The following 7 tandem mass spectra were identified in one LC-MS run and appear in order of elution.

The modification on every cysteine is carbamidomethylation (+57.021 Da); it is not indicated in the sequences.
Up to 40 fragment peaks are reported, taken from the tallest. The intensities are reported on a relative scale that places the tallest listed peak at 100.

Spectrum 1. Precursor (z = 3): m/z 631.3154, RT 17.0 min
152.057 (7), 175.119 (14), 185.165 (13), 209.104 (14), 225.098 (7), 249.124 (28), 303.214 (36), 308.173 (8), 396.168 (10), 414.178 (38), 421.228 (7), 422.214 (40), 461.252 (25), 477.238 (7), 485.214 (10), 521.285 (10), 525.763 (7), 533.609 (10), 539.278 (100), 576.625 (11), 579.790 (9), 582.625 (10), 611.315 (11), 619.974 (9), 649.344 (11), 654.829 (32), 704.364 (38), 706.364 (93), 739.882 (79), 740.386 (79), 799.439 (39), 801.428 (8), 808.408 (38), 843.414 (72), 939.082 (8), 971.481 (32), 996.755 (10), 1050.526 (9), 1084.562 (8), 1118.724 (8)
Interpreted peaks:
| m/z | ion |
|---|---|
| 175.12 | y(1) +R |
| 521.29 | y(4) +FQA |
| 649.34 | y(5) +Q |
| 706.36 | y(6) +G |
| 843.41 | y(7) +H |
| 422.21 | y(7) 2+ |
| 971.48 | y(8) +Q |
| 1084.56 | y(9) +L |
| 611.32 | y(10) 2+ +H |
| 654.83 | y(11) 2+ +S |
| 704.36 | y(12) 2+ +V |
| 739.88 | y(13) 2+ +A |
| 808.41 | y(14) 2+ +H |
| 539.28 | y(14) 3+ |
| 414.18 | b(3) +FEH |
| 485.21 | b(4) +A |
| 396.17 | b(3)-H2O |
| 249.12 | a(2) |
| 209.10 | int. HA |
| 225.10 | int. SH |
| 308.17 | int. HAV |
| 740.39 | y(13) 2+ M+1 |
Peptide: FEHAVSHLQHGQFQAR
Certainty: 99%
Could also be: n/a
Precursor mass error: +0.3 ppm; Observed mass: 1890.924 Da; Order not shown by the fragments: F1-E2, F13-A15

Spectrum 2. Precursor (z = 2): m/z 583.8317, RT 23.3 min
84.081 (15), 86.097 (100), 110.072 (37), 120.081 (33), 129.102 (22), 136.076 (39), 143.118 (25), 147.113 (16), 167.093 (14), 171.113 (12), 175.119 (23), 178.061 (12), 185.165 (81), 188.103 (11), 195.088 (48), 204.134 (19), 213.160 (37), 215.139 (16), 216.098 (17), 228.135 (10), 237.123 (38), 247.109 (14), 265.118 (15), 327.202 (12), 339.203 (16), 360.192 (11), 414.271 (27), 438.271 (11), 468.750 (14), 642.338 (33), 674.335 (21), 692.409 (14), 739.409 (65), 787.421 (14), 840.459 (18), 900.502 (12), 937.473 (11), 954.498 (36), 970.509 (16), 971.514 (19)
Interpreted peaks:
| m/z | ion |
|---|---|
| 147.11 | y(1) +K |
| 204.13 | y(2) +G |
| 414.27 | y(4) +PL |
| 739.41 | y(7) +PNN |
| 840.46 | y(8) +T |
| 954.50 | y(9) +N |
| 213.16 | b(2) +VL |
| 327.20 | b(3) +N |
| 129.10 | y(1)-H2O |
| 937.47 | y(9)-NH3 |
| 468.75 | y(9)-H2O 2+ |
| 185.17 | a(2) |
| 143.12 | int. LG-CO |
| 171.11 | int. LG |
| 188.10 | int. NT-CO |
| 216.10 | int. NT |
| 228.14 | int. LN |
| 84.08 | imm(K-NH3) |
| 86.10 | imm(L/I) |
Peptide: VLNTPNNPLGK
Certainty: 99%
Could also be: n/a
Precursor mass error: +2.8 ppm; Observed mass: 1165.649 Da; Order not shown by the fragments: V1-L2, P5-N7, P8-L9

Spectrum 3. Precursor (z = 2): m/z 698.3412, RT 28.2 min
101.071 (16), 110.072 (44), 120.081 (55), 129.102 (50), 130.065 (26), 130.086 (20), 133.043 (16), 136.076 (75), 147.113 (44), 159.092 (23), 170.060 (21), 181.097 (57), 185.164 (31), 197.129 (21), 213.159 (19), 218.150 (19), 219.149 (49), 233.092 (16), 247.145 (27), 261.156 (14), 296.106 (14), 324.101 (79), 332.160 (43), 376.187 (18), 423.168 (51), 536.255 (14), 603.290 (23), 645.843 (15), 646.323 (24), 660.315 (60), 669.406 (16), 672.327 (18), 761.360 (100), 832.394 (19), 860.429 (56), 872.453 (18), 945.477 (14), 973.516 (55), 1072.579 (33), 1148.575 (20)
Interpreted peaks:
| m/z | ion |
|---|---|
| 147.11 | y(1) +K |
| 261.16 | y(3) +GG |
| 603.29 | y(6) +PNM |
| 660.32 | y(7) +G |
| 761.36 | y(8) +T |
| 860.43 | y(9) +V |
| 973.52 | y(10) +L |
| 1072.58 | y(11) +V |
| 324.10 | b(2) +YC |
| 423.17 | b(3) +V |
| 536.26 | b(4) +L |
| 129.10 | y(1)-H2O |
| 130.09 | y(1)-NH3 |
| 296.11 | a(2) |
| 185.16 | int. VL-CO |
| 213.16 | int. VL |
| 133.04 | imm(C(cam)) |
| 136.08 | imm(Y) |
Peptide: YCVLVTGPNMGGK
Certainty: 99%
Could also be: n/a
Precursor mass error: -0.6 ppm; Observed mass: 1394.668 Da; Order not shown by the fragments: Y1-C2, P8-M10

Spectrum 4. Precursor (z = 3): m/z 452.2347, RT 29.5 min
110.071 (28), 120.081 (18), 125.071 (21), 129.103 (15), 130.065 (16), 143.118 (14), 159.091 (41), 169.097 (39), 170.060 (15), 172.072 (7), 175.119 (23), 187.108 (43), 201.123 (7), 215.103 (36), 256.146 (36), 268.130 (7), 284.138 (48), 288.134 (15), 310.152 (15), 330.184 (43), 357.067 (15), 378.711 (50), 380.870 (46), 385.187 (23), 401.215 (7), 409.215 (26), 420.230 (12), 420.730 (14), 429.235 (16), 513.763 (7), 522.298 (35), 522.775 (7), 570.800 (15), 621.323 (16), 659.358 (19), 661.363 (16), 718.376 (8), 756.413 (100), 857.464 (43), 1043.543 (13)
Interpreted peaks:
| m/z | ion |
|---|---|
| 175.12 | y(1) +R |
| 409.22 | y(3) +YA |
| 522.30 | y(4) +L |
| 659.36 | y(5) +H |
| 330.18 | y(5) 2+ |
| 756.41 | y(6) +P |
| 378.71 | y(6) 2+ |
| 857.46 | y(7) +T |
| 429.24 | y(7) 2+ |
| 1043.54 | y(8) +W |
| 570.80 | y(9) 2+ +P |
| 380.87 | y(9) 3+ |
| 215.10 | b(2) +VD |
| 420.23 | y(7)-H2O 2+ |
| 513.76 | y(8)-NH3 2+ |
| 187.11 | a(2) |
| 256.15 | int. PW-CO |
| 284.14 | int. PW |
| 288.13 | int. WT |
| 385.19 | int. PWT |
| 110.07 | imm(H) |
| 159.09 | imm(W) |
Peptide: VDPWTPHLYAR
Certainty: 99%
Could also be: n/a
Precursor mass error: -0.5 ppm; Observed mass: 1353.682 Da; Order not shown by the fragments: V1-D2, Y9-A10

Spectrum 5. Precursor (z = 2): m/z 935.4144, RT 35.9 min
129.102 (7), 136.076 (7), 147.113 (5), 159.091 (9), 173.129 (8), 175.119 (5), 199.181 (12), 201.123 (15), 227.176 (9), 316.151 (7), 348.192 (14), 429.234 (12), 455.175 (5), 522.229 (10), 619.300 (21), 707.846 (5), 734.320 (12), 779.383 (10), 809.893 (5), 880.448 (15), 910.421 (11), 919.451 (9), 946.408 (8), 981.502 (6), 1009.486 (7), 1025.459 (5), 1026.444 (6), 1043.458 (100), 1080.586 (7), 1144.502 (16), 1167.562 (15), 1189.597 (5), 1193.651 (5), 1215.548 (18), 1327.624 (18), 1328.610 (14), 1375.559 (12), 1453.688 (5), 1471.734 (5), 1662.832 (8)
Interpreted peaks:
| m/z | ion |
|---|---|
| 175.12 | y(1) +R |
| 619.30 | y(5) |
| 734.32 | y(6) +D |
| 946.41 | y(8) +PD |
| 1043.46 | y(9) +P |
| 522.23 | y(9) 2+ |
| 1144.50 | y(10) +T |
| 1215.55 | y(11) +A |
| 1375.56 | y(12) +C |
| 201.12 | b(2) +SI |
| 348.19 | b(3) +F |
| 1025.46 | y(9)-H2O |
| 1026.44 | y(9)-NH3 |
| 173.13 | a(2) |
| 455.18 | int. FFC |
Peptide: SIFFCATPPDDGNLCR
Certainty: 99%
Could also be: n/a
Precursor mass error: -2.3 ppm; Observed mass: 1868.814 Da; Order not shown by the fragments: S1-I2, P9-D10, G12-C15

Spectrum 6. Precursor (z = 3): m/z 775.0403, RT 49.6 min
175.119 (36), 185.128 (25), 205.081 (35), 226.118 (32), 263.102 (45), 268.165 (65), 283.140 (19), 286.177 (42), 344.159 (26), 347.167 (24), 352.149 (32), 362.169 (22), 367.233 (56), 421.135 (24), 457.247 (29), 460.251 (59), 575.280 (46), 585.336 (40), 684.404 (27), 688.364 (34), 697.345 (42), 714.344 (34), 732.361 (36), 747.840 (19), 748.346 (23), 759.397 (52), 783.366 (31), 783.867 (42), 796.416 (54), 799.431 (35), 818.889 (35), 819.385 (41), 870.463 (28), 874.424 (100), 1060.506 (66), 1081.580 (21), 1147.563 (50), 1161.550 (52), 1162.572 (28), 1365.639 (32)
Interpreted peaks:
| m/z | ion |
|---|---|
| 175.12 | y(1) +R |
| 347.17 | y(3) +GD |
| 460.25 | y(4) +L |
| 575.28 | y(5) +D |
| 688.36 | y(6) +L |
| 759.40 | y(7) +A |
| 874.42 | y(8) +D |
| 1060.51 | y(9) +W |
| 1365.64 | y(12) +GFT |
| 732.36 | b(6) |
| 1161.55 | b(10) |
| 714.34 | b(6)-H2O |
| 283.14 | int. PQG |
| 344.16 | int. PYT-H2O |
| 362.17 | int. PYT |
Peptide: QEPYTLPQGFTWDALDLGDR picked at isotope +1
Certainty: 90%
Could also be: n/a
Observed mass: 2322.099 Da (M+1 peak); Order not shown by the fragments: Q1-L6, P7-Q8, G9-F10, G18-D19

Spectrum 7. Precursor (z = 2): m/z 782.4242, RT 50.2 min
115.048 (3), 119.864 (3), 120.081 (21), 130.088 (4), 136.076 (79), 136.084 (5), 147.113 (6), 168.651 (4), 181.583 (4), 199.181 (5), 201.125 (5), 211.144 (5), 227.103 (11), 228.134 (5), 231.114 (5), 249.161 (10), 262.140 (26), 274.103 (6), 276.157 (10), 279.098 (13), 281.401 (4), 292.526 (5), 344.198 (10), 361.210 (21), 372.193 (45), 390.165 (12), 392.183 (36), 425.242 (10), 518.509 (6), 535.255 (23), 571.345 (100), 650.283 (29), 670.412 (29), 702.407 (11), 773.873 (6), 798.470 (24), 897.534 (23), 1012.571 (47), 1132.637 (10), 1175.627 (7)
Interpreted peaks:
| m/z | ion |
|---|---|
| 147.11 | y(1) +K |
| 262.14 | y(2) +D |
| 361.21 | y(3) +V |
| 571.35 | y(5) +PI |
| 670.41 | y(6) +V |
| 798.47 | y(7) +Q |
| 897.53 | y(8) +V |
| 1012.57 | y(9) +D |
| 1175.63 | y(10) +Y |
| 130.09 | y(1)-NH3 |
| 372.19 | b(3)-NH3 |
| 535.26 | b(4)-NH3 |
| 650.28 | b(5)-NH3 |
| 211.14 | int. PI |
| 228.13 | int. VQ |
| 279.10 | int. YD |
| 392.18 | int. LYD |
| 425.24 | int. PIVD |
| 120.08 | imm(F) |
| 136.08 | imm(Y) |
Peptide: QFLYDVQVPIVDK
Certainty: 99%
Could also be: n/a
Precursor mass error: -0.4 ppm; Observed mass: 1562.834 Da; Order not shown by the fragments: Q1-L3, P9-I10

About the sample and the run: The material is from Homo sapiens. Cells lysed in 8 M urea, 50 mM NH4HCO3 and 5 mM IAA; sequential Lys-C/trypsin in-solution digestion; C18 Sep-Pak cleanup; 24 fractions; LC-MS/MS on Q Exactive; Mascot search against Swiss-Prot. Recorded for this sample: run type: fraction series; strain: Hep3B; material: cells; health: hepatocellular carcinoma; method: Q Exactive, data-dependent LC-MS/MS; fraction: fraction 9. The technique used to fragment the peptides was HCD.